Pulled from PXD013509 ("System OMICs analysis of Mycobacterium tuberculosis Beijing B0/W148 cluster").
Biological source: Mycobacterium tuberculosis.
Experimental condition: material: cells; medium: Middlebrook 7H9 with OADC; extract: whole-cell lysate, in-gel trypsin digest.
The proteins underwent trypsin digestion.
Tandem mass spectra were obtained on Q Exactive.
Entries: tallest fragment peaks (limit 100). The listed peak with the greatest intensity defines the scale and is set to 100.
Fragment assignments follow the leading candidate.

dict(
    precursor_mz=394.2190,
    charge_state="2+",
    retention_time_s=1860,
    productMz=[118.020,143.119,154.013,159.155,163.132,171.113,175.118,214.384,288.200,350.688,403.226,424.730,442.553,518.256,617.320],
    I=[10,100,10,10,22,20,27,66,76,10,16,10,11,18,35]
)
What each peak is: a2 143.119 | b2 171.113 | y1 175.118 | y2 288.200 | y3 403.226 | y4 518.256 | y5 617.320
Top candidate: GIVDDLR (more likely than not, 70%); GLVDDIR (less likely, 30%)
The I/L forms fit the peaks equally well.